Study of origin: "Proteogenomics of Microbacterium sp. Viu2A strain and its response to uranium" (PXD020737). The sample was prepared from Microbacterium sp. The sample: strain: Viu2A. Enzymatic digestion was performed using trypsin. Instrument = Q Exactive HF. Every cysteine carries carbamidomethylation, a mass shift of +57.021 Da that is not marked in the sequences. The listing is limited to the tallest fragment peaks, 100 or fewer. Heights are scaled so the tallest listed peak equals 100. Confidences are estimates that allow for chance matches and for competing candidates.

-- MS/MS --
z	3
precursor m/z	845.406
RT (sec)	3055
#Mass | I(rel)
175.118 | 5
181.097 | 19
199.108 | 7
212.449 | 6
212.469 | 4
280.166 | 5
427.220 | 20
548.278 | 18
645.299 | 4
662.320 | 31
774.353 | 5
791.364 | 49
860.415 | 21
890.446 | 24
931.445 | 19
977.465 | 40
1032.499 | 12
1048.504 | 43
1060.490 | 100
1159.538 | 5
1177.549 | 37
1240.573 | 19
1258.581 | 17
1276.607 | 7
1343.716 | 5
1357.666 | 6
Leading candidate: STGERDTIAEPTVEASVENGTTNR - 0.99
Theoretical neutral mass: 2533.1892 Da | Measured neutral mass: 2533.196 Da | Order not shown by the fragments: S1-I8, P11-T12, G20-N23
Explained peaks: y1+ 175.12, y5+ 548.28, y6+ 662.32, y7+ 791.36, y8+ 890.45, y9+ 977.47, y10+ 1048.50, y11+ 1177.55, y12+ 1276.61, b8+ 860.42, b9+ 931.45, b10+ 1060.49, b12+ 1258.58, b13+ 1357.67, y6-NH3+ 645.30, y7-NH3+ 774.35, y11-H2O+ 1159.54, b12-H2O+ 1240.57, a10+ 1032.50, int. PT-H2O 181.10, int. PT 199.11, int. EPTV 427.22